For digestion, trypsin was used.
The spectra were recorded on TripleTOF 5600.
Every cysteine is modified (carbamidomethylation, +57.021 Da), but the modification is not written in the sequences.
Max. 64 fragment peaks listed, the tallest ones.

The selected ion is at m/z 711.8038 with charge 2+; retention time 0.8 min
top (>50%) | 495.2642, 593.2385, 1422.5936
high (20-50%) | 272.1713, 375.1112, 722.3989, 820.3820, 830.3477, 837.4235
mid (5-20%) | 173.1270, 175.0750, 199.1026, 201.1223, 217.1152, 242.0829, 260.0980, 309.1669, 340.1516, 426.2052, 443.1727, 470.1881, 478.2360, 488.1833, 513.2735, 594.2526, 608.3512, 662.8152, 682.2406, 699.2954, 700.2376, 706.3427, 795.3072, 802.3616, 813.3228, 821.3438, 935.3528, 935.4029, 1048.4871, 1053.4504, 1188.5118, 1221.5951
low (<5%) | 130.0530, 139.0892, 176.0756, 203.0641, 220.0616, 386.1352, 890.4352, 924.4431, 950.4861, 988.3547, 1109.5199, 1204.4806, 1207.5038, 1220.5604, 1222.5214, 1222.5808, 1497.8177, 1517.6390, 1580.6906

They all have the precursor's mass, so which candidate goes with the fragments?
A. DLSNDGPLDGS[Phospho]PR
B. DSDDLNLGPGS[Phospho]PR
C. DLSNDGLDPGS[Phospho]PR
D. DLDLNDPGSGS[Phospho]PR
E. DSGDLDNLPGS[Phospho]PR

Answer: E
Series b and y, matched ions: 3 for A, 4 for B, 4 for C, 1 for D and 8 for E.

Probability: 0.90
Explained peaks:
272.1713,y2
593.2385,y5
820.3820,y7
935.4029,y8
1048.4871,y9
203.0641,b2
375.1112,b4
830.3477,b8
495.2642,y5-98
608.3512,y6-98
722.3989,y7-98
802.3616,y7-18
837.4235,y8-98
470.1881,b5-18
700.2376,b7-17
813.3228,b8-17
1053.4504,b11-98
662.8152,parent-98^2+
1422.5936,parent